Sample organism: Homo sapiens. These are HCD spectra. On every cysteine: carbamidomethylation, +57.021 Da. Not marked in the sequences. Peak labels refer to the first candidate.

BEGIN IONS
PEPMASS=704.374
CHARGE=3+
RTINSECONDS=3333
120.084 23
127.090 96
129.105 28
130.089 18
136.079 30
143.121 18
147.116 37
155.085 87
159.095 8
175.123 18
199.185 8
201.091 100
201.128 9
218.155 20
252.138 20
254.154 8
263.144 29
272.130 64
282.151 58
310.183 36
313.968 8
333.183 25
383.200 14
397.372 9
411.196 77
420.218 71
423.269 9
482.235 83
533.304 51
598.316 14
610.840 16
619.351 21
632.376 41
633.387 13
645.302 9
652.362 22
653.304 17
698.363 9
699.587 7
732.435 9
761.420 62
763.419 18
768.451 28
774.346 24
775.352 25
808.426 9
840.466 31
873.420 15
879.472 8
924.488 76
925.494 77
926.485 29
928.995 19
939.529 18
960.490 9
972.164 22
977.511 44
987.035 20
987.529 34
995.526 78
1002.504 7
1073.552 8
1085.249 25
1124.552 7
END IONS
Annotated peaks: 977.511 (y9-H2O+), 136.079 (Y immonium), 333.183 (y3+), 120.084 (F immonium), 698.363 (precursor-H2O+++), 1124.552 (y10+)
Rank 1: ERKFKQVAEAYEVLSDAK, 60%; MKGDLESKNEEILHLNLK, 10%; none of these, 30%
Precursor neutral mass: 2110.100 Da